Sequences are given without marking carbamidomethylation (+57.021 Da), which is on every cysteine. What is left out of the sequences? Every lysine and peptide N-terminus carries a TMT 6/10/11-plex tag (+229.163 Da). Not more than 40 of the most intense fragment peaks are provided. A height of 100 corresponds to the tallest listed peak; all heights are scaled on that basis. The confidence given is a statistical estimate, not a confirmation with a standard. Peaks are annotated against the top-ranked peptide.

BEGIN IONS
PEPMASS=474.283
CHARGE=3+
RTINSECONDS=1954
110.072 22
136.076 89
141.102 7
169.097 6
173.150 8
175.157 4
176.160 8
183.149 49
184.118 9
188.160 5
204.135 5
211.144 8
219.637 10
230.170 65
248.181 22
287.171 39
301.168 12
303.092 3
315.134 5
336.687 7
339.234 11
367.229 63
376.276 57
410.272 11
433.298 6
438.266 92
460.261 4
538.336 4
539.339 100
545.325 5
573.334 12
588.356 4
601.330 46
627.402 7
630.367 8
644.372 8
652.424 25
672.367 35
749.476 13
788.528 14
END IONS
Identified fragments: 539.339 y2; 438.266 b2; 136.076 Imm-Y; 230.170 tag ion; 367.229 b1; 376.276 y1; 183.149 internal-PI-CO; 601.330 b3; 672.367 b4; 652.424 y3; 110.072 Imm-H; 749.476 y4; 573.334 a3; 301.168 b3^2; 410.272 a2; 339.234 a1; 219.637 b2^2; 184.118 b1^2; 644.372 a4; 211.144 internal-PI; 336.687 b4^2; 141.102 internal-AP-CO; 169.097 internal-AP
Possible sequences:
- HAYAPIYK | 99%
Calculated mass: 1419.8280 Da
Explained intensity: 83%
Cleavages seen: 7 of 7
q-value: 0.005
Protein: Inositol-3-phosphate synthase 1 (INO1, Q8I3Y8)
Position in protein: 140-147
Organism: Plasmodium falciparum
Neutral mass: 1419.827 Da
Stretches of unproven order: none

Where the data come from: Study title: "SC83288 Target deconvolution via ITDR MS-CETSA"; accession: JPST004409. Material from Plasmodium falciparum was analysed. Sample conditions: run type: fraction series; material: live cells; treatment: SC83288 dose series and vehicle (DMSO); thermal challenge temperature: 37 °C; TMT channels: 10-point SC83288 concentration range and DMSO; fraction: 8. The peptides come from proteins digested with trypsin. Fragmentation by HCD; spectra measured on Q Exactive.